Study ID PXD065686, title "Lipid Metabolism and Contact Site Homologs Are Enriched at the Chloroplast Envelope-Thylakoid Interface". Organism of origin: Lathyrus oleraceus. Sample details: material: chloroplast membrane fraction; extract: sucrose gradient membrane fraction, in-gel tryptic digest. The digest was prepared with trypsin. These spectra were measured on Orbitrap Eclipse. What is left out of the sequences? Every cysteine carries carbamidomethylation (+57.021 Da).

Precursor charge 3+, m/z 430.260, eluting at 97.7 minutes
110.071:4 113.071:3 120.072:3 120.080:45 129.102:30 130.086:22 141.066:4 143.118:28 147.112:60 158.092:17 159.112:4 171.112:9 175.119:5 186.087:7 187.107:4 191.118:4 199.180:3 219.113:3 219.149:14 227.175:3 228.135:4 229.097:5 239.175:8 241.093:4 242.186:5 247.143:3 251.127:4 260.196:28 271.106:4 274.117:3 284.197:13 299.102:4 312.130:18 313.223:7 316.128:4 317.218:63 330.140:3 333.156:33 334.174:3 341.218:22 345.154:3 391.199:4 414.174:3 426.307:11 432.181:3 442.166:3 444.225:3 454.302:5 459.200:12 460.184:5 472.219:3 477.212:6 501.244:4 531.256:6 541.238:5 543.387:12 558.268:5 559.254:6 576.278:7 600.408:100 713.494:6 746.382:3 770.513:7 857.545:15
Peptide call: NAFVSGLGLLGIK (0.99)
Modified residues: none
Formula: C60H101N15O16
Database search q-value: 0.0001
Species: Pisum sativum
Measured neutral mass: 1287.758 Da
Peak assignments:
147.112: y1
260.196: y2
317.218: y3
159.112: y3²⁺
543.387: y5
600.408: y6
713.494: y7
770.513: y8
857.545: y9
186.087: b2
333.156: b3
576.278: b6
746.382: b8
129.102: y1-H2O
130.086: y1-NH3
242.186: y2-H2O
316.128: b3-NH3
501.244: b5-H2O
558.268: b6-H2O
559.254: b6-NH3
158.092: a2
143.118: int GL-CO
171.112: int GL
187.107: int VS
191.118: int AF-CO
199.180: int LL-CO
219.113: int AF
219.149: int FV-CO
227.175: int LL
228.135: int GLG
247.143: int FV
284.197: int LGL
334.174: int FVS
341.218: int GLGL
391.199: int FVSG
120.080: imm. F